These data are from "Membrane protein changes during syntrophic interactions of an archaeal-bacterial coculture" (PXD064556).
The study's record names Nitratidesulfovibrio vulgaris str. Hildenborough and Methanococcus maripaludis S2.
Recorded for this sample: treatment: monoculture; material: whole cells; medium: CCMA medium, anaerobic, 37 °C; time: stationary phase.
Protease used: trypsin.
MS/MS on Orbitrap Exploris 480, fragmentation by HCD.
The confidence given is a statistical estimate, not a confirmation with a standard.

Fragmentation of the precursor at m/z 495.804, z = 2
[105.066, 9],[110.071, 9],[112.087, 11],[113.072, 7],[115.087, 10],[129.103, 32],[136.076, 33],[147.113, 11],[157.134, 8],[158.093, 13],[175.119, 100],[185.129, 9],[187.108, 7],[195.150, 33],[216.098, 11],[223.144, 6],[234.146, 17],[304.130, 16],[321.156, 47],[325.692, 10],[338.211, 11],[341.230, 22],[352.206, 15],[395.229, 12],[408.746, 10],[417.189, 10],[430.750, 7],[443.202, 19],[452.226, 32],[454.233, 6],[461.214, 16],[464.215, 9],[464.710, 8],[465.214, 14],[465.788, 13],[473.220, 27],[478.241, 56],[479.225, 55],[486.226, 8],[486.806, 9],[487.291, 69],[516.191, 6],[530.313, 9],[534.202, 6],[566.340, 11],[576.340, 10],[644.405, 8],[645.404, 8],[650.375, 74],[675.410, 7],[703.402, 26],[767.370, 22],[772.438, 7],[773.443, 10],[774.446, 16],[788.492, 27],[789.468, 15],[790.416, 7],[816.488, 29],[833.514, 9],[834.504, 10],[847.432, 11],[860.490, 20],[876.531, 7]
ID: IARPQHLR (0.90)
Calculated mass: 989.5883 Da
Bonds covered: 5 of 7
Taxon: Methanococcus maripaludis
Precursor neutral mass: 989.593 Da
Peptide ends: one end was not made by the enzyme
Residues whose order the peaks leave open: I1-A2, P4-Q5
Peaks accounted for: y1 (175.119); y5 (650.375); y5++ (325.692); b2 (185.129); b3 (341.230); b5 (566.340); b6 (703.402); b6++ (352.206); b7 (816.488); b7++ (408.746); y1-NH3 (158.093); y6-NH3++ (395.229); y7-NH3 (860.490); y7-NH3++ (430.750); a2 (157.134); a6 (675.410); a7 (788.492); prec-NH3++ (487.291); immonium H (110.071); immonium R-NH3 (112.087)